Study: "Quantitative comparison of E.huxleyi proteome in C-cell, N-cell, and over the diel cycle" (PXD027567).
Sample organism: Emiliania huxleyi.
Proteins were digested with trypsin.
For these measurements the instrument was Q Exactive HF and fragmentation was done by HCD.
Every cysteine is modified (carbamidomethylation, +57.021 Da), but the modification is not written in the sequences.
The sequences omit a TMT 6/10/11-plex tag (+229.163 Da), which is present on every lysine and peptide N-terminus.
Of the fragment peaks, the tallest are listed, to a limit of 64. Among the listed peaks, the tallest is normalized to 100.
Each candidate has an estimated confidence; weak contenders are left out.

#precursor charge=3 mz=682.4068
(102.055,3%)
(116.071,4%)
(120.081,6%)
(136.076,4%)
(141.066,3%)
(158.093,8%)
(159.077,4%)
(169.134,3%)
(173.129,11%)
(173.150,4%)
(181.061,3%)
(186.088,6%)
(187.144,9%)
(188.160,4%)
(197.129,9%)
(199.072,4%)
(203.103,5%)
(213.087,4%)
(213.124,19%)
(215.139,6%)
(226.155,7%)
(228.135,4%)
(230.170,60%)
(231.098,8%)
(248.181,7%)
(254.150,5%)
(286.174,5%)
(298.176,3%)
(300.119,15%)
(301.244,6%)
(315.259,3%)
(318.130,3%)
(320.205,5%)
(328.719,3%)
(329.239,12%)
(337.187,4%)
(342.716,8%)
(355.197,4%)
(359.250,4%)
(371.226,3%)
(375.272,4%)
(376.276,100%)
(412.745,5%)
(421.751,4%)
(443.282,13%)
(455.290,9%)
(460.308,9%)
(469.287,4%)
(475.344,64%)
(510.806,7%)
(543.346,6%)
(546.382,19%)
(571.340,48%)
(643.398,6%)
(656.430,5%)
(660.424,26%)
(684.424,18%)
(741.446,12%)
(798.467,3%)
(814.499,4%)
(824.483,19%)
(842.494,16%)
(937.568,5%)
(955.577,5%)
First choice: VNQIGTITESINAVK
ID confidence: 0.99
Modifications: only the fixed ones; Chemical formula: C84[13C]8H159N21[15N]2O28; Monoisotopic mass: 2044.1934 Da; Precursor error: +2.5 ppm; From protein: phosphopyruvate hydratase (ENO1, R1ELY8); Location: 380-394
Interpreted peaks: 376.28: y1, 475.34: y2, 230.17: whole tag, 571.34: b3, 660.42: y4, 546.38: y3, 824.48: b6-H2O, 684.42: b4, 842.49: b6, 300.12: int(TES-H2O), 443.28: b2, 741.45: b5, 329.24: b1, 187.14: int(TI-CO), 197.13: int(TI-H2O), 231.10: int(TE), 158.09: int(NA-CO), 186.09: int(NA), 215.14: int(TI), 543.35: a3, 301.24: a1, 643.40: y4-NH3, 955.58: b7, 656.43: a4, 203.10: int(TE-CO), 937.57: b7-H2O, 228.14: int(IN), 159.08: int(GT), 213.09: int(TE-H2O), 814.50: a6, 359.25: y1-NH3, 318.13: int(TES), 141.07: int(GT-H2O), 102.06: immonium E